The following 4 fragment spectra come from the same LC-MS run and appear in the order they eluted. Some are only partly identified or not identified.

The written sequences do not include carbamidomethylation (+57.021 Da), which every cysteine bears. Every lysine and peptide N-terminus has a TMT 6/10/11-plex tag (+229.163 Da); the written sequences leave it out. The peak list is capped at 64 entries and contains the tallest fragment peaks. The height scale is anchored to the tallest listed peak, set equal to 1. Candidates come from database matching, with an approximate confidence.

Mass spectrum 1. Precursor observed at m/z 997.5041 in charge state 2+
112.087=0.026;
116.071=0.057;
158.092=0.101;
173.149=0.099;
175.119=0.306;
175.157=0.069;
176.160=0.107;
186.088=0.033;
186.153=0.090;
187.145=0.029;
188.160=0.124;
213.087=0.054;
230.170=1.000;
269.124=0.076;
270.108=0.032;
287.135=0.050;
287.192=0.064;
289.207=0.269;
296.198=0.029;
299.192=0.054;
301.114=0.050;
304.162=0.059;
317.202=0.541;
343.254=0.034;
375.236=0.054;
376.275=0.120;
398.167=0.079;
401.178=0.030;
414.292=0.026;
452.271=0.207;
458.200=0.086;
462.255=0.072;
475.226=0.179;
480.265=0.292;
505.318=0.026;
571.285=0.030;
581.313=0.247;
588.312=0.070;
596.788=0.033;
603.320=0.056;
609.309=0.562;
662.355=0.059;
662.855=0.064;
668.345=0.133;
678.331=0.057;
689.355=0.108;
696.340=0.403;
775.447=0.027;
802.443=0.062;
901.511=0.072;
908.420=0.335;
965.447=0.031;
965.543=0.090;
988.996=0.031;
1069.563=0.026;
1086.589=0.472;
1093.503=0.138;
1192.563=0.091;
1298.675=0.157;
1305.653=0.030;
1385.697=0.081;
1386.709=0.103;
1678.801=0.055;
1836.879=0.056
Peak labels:
tag ion: 230.170
b3: 609.309
b1: 317.202
y10: 1086.589
b4: 696.340
b6: 908.420
y1: 175.119
b2: 480.265
a1: 289.207
a3: 581.313
a2: 452.271
y4: 475.226
y12: 1298.675
b8: 1093.503
a4: 668.345
y6: 689.355
y13 iso1: 1386.709
y1-NH3: 158.092
b9: 1192.563
y4-NH3: 458.200
y13: 1385.697
internal-PDGQ: 398.167
y8: 901.511
b2-H2O: 462.255
y5: 588.312
y7: 802.443
y2: 304.162
b4-H2O: 678.331
internal-PD: 213.087
internal-DGQ: 301.114
y2-NH3: 287.135
internal-GQ: 186.088
internal-PDG: 270.108
b7: 965.447
parent-NH3++: 988.996
y3-NH3: 401.178
y5-NH3: 571.285
b10: 1305.653
immonium R-NH3: 112.087
y10-NH3: 1069.563
Match: SYESPDGQVITIGNER [0.75] or anything else [0.25]

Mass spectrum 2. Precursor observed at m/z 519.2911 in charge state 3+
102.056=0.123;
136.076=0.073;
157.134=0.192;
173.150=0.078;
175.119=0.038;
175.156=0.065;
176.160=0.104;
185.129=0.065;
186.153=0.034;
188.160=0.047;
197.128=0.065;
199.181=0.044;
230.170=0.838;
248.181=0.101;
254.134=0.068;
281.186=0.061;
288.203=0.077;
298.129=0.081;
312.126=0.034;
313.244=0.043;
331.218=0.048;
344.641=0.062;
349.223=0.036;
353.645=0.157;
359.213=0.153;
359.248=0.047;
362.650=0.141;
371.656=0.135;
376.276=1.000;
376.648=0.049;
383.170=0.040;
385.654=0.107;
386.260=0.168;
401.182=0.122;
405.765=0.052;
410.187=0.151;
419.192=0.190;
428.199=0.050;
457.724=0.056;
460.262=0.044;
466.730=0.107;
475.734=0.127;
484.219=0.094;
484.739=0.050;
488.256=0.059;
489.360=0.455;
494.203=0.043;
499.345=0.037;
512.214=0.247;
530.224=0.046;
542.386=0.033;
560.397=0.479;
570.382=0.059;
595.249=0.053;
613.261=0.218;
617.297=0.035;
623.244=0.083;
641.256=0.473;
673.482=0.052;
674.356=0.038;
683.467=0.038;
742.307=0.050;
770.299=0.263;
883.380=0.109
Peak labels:
y1: 376.276
tag ion: 230.170
y3: 560.397
b3: 641.256
y2: 489.360
b4: 770.299
b2: 512.214
a3: 613.261
internal-IA-CO: 157.134
b1: 359.213
immonium E: 102.056
b5: 883.380
a2: 484.219
b3-H2O: 623.244
internal-IA: 185.129
y4: 673.482
a4: 742.307
a1: 331.218
y1-NH3: 359.248
b2-H2O: 494.203
y3-H2O: 542.386
Match: EEEELIALK with an aluminium ion in place of three protons (+23.958 Da) (unlocalised) [0.90]

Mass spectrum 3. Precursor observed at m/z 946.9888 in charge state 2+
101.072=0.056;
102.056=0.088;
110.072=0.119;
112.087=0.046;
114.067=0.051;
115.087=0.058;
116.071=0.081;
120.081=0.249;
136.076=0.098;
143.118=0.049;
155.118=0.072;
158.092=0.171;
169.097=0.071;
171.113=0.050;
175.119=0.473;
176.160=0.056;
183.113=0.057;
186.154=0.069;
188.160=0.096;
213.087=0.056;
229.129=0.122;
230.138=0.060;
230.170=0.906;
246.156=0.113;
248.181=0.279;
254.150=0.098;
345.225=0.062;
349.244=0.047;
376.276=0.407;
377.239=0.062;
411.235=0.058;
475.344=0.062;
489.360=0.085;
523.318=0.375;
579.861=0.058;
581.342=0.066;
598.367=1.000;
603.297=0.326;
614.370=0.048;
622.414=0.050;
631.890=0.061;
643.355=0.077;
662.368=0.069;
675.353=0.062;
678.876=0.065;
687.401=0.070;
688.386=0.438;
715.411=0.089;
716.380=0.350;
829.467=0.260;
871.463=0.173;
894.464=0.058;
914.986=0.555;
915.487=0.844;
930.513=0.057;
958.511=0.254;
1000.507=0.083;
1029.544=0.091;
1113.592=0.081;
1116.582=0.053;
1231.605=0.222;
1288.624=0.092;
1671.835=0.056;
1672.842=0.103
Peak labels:
y6-CH4SO: 598.367
tag ion: 230.170
parent-CH4SO++ iso1: 915.487
parent-CH4SO++: 914.986
y1: 175.119
a4: 688.386
b4: 716.380
b3: 603.297
b5: 829.467
b6: 958.511
immonium F: 120.081
b9: 1231.605
y9-CH4SO: 871.463
y1-NH3: 158.092
y2-NH3: 229.129
y2: 246.156
b10: 1288.624
b7: 1029.544
immonium E: 102.056
y10-CH4SO: 1000.507
y11-CH4SO: 1113.592
y6: 662.368
b1: 377.239
y3: 345.225
a6: 930.513
b8: 1116.582
a1: 349.244
immonium R-NH3: 112.087
Match: FD[Dehydrated]EILEASDGIM[Oxidation]VAR [0.80] or FDE[Dehydrated]ILEASDGIM[Oxidation]VAR [0.10]
These differ only in where the modification sits.

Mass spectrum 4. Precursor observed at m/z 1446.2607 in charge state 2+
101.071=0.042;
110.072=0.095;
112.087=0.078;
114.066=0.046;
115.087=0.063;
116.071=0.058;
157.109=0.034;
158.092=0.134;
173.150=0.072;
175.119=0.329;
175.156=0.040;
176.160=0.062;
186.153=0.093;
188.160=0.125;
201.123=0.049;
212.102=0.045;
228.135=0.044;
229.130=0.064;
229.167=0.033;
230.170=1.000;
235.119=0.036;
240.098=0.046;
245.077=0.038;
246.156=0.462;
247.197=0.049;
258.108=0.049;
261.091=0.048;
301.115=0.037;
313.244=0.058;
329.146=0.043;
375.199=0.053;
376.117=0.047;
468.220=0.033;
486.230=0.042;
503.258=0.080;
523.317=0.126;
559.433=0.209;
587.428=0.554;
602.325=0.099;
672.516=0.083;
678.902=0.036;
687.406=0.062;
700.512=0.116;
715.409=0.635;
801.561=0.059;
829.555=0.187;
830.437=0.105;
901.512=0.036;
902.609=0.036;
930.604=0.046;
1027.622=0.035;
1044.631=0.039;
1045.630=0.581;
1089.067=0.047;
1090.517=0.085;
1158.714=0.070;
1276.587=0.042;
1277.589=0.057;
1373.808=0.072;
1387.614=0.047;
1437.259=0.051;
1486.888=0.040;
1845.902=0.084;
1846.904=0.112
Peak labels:
tag ion: 230.170
y6: 715.409
b5: 1045.630
b1: 587.428
y2: 246.156
y1: 175.119
a1: 559.433
b3: 829.555
y1-NH3: 158.092
b2: 700.512
y7: 830.437
y5: 602.325
y9: 1090.517
a2: 672.516
y4: 503.258
immonium R-NH3: 112.087
b8: 1373.808
b6: 1158.714
y2-NH3: 229.130
a3: 801.561
y11 iso1: 1277.589
y3: 375.199
parent-H2O++: 1437.259
internal-QE: 258.108
internal-IS: 201.123
internal-EM: 261.091
internal-MED: 376.117
b15++: 1089.067
y12-H2O: 1387.614
internal-QE-H2O: 240.098
b4: 930.604
internal-VQ: 228.135
internal-QEA: 329.146
immonium Q: 101.071
y11: 1276.587
y4-NH3: 486.230
b9: 1486.888
internal-ED: 245.077
a4: 902.609
b5-H2O: 1027.622
y1-H2O: 157.109
Match: KLETDISQIQ[Deamidated]GEMEDIVQEAR [0.75] or KLETDISQIQGEMEDIVQEAR isolated at M+1 [0.20]
Either deamidation, or the instrument picked a heavier isotope.

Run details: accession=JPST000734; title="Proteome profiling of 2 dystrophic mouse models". The sample was sourced from Mus musculus. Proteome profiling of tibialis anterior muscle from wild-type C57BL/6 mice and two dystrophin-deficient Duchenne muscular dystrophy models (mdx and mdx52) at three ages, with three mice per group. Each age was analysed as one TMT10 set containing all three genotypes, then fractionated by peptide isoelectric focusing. Protease used: trypsin. Instrument: Q Exactive (fragmentation by HCD).